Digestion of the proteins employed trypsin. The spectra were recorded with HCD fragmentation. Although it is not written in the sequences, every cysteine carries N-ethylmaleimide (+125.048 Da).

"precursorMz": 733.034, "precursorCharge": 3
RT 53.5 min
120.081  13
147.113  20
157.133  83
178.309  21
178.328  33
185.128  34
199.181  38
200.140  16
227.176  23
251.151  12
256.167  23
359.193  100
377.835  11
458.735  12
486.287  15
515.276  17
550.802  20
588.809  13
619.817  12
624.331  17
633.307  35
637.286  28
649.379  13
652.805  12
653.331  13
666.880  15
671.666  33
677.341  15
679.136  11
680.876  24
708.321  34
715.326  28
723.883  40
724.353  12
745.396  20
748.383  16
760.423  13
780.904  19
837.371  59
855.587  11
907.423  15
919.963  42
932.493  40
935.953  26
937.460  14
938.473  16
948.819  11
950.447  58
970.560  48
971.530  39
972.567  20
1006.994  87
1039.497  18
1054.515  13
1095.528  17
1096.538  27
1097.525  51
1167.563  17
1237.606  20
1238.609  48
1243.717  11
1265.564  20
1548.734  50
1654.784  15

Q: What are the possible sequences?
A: AIAAGHKPGEPAFLEAYDPDK
Est. probability: 0.99

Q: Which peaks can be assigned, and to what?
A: 120.081: Imm-F; 147.113: y1; 157.133: a2; 185.128: b2; 256.167: b3; 359.193: y3; 515.276: b11++; 550.802: b12++; 624.331: b13++; 633.307: y11++; 637.286: y5; 649.379: b7; 671.666: y19+++; 680.876: b14++; 708.321: y6; 745.396: b15++; 780.904: b16++; 837.371: y7; 919.963: b18++; 932.493: b10; 935.953: y17++; 950.447: y8; 1006.994: y19++; 1054.515: y20-H2O++; 1097.525: y9; 1548.734: y14